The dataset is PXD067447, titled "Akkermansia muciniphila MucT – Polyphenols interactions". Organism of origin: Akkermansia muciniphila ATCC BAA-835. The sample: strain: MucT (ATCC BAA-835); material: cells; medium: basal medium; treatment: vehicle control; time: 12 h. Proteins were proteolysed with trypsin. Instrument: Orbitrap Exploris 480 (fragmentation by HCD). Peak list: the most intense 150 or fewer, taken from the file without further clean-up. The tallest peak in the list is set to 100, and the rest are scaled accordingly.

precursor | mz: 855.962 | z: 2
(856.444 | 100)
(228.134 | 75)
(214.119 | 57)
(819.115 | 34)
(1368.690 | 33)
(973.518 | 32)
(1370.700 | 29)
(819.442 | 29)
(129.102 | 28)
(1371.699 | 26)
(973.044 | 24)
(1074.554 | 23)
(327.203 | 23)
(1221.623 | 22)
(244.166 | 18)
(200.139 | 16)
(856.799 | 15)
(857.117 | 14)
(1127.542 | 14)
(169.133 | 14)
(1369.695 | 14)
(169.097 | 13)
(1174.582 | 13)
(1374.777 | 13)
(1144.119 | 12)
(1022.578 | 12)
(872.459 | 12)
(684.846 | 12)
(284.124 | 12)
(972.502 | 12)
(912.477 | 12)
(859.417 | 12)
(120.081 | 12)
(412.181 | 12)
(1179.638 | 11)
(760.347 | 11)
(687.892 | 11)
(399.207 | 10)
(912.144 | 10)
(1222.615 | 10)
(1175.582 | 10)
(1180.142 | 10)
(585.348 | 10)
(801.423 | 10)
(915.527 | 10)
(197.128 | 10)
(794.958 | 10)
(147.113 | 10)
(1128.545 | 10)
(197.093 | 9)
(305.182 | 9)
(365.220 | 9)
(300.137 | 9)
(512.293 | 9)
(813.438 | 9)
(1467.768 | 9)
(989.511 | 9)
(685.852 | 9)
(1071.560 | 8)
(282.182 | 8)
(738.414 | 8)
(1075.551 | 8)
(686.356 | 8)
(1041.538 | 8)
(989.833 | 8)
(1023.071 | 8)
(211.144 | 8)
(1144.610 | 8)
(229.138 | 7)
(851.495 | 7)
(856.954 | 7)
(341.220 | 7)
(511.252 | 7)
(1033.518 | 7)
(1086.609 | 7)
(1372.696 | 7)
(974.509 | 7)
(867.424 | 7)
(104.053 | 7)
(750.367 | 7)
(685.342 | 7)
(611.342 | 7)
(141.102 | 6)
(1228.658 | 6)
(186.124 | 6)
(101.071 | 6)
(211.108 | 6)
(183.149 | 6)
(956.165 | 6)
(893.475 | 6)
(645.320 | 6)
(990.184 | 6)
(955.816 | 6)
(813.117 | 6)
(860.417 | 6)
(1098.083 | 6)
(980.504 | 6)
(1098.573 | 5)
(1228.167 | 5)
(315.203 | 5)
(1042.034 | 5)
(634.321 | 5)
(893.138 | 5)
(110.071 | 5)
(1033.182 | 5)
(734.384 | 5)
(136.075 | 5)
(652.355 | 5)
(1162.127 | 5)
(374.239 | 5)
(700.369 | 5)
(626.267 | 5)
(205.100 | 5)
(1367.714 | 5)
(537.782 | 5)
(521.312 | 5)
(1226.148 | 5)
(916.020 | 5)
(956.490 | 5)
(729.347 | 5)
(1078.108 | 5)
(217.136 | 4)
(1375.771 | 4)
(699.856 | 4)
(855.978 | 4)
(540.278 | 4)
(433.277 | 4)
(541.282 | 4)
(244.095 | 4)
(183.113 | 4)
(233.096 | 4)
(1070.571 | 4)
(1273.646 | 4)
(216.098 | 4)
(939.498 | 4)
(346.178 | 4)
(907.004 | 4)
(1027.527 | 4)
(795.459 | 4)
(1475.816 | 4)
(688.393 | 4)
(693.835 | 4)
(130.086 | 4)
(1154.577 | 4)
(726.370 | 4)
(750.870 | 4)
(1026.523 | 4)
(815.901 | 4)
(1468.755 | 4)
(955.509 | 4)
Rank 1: LNIPVCVLVDTNADPK
Posterior probability: 98%
Modifications: none
Calculated monoisotopic mass: 1709.9022 Da
Matched intensity: 23%
Bonds covered: 11 of 15
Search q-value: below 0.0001
Protein: Small ribosomal subunit protein uS2 (rpsB, B2UPX6)
Protein positions: 179-194
Organism: Akkermansia muciniphila
Measured neutral mass: 1709.909 Da
Explained peaks:
129.10	y1-H2O
130.09	y1-NH3
147.11	y1
200.14	a2
211.11	b2-NH3
228.13	b2
229.14	b2 isotope
244.17	y2
284.12	int. ADP
300.14	int. PVC
341.22	b3
399.21	int. PVCV
512.29	int. PVCVL
645.32	y6
760.35	y7
859.42	y8
860.42	y8 isotope
972.50	y9
1071.56	y10
1174.58	y11
1175.58	y11 isotope
1273.65	y12
1370.70	y13
1371.70	y13 isotope
1372.70	y13 2nd isotope
Further peaks fit a co-eluting peptide: VNLMTMGPEGAKITNASQLVFFTTATDRNPAK (4+, m/z 856.69): b2 214.12, y3 315.20, b3 327.20, y5 585.35, y6 700.37, y7 801.42, y8 872.46, y10 1074.55, y11 1221.62, y12 1368.69, y13 1467.77